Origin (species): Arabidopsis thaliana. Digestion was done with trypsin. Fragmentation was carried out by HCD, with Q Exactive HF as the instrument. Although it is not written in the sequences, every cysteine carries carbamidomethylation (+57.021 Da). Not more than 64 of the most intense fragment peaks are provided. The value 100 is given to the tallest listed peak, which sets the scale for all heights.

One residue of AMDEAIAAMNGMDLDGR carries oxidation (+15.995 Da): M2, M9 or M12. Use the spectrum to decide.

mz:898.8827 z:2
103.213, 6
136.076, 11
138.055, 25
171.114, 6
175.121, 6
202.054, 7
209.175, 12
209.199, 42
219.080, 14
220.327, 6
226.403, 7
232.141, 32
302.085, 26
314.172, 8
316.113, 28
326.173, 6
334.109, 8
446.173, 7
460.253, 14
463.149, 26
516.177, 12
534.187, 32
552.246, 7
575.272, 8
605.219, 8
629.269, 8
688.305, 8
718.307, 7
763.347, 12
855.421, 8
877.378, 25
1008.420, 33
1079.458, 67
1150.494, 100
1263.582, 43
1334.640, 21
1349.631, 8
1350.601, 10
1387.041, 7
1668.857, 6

It sits on M2: AM[Oxidation]DEAIAAMNGMDLDGR. A fit to y10 at 1079.458, y11 at 1150.494 and y12 at 1263.582 is obtained with M2 and not with M9. y10 at 1079.458, y11 at 1150.494 and y12 at 1263.582 will fit M2 but will not fit M12.

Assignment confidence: confident
Ions assigned:
  175.121 y1
  219.080 b2
  232.141 y2
  314.172 int(EAI)
  316.113 int(DEA)
  334.109 b3
  460.253 y4
  463.149 b4
  516.177 b5-18
  534.187 b5
  575.272 y5
  629.269 b6-18
  688.305 y6-18
  718.307 b7
  763.347 y7
  877.378 y8
  1008.420 y9
  1079.458 y10
  1150.494 y11
  1263.582 y12
  1334.640 y13